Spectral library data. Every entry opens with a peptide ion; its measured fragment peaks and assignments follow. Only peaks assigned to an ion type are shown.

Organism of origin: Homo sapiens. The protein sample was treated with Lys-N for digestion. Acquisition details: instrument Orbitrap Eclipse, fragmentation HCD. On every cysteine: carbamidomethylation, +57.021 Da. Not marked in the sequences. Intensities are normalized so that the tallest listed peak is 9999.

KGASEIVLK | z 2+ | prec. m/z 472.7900
(129.1018 : 9999) [y_1-18]
(130.0859 : 3047) [y_1-17]
(147.1122 : 4678) [y_1]
(169.0963 : 482) [b_2-17]
(186.1224 : 500) [b_2]
(242.1859 : 550) [y_2-18]
(260.1960 : 3183) [y_2]
(330.1622 : 377) [internal-SEI]
(345.1385 : 717) [internal-GASE]
(359.2644 : 1093) [y_3]
(456.2035 : 728) [b_5-17]
(463.7848 : 444) [precursor-18^2]
(464.2775 : 4488) [precursor-17^2]
(568.3067 : 518) [b_6-18]
(569.2904 : 1386) [b_6-17]
(586.3173 : 3757) [b_6]
(657.3907 : 1116) [a_7]
(667.3750 : 541) [b_7-18]
(668.3591 : 1200) [b_7-17]
(685.3853 : 5369) [b_7]
(688.4228 : 983) [y_6]
(759.4576 : 1684) [y_7]
(770.4733 : 504) [a_8]
(798.4693 : 2108) [b_8]
(816.4791 : 9044) [y_8]
Certainty: confident, 99%